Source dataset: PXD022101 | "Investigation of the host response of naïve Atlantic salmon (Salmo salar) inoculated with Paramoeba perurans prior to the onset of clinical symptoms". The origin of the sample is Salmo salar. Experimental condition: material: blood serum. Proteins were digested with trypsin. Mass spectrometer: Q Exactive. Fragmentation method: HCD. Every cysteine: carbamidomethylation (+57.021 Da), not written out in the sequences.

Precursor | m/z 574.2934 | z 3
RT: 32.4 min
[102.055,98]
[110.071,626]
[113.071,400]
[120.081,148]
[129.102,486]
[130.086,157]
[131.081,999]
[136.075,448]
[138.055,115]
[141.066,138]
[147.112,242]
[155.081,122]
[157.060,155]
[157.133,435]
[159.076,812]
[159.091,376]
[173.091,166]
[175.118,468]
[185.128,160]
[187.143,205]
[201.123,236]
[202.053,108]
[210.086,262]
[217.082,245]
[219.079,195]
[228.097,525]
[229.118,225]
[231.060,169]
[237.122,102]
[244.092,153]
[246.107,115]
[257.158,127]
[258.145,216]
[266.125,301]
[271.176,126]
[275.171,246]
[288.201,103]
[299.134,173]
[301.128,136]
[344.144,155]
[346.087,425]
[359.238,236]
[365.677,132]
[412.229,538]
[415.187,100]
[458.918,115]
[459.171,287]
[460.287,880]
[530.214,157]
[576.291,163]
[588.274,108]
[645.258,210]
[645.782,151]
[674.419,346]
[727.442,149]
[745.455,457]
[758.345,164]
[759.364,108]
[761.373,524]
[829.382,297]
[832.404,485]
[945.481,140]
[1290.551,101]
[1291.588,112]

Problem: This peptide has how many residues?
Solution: Residues: 15.

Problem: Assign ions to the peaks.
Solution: 175.118 [y1+ +R] | 288.201 [y2+ +L] | 359.238 [y3+ +A] | 460.287 [y4+ +T] | 674.419 [y6+ +TI] | 745.455 [y7+ +A] | 645.258 [b5+] | 758.345 [b6+ +I] | 829.382 [b7+ +A] | 271.176 [y2-NH3+] | 727.442 [y7-H2O+] | 237.122 [a2+] | 110.071 [immonium H] | 136.075 [immonium Y]

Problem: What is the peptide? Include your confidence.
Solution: YTHQDIAM(ox)ATITALR (confidence 99%)

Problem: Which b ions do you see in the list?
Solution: b5, b6 and b7.

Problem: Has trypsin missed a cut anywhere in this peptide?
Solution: No, none.

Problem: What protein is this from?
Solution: Fructose-bisphosphate aldolase (aldA, I0J1J3), residues 244 to 258 (other genes whose proteins hold it: 1).

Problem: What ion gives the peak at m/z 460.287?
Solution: You are looking at y4+ at m/z 460.287, which corresponds to the last 4 residues (TALR), charge 1+.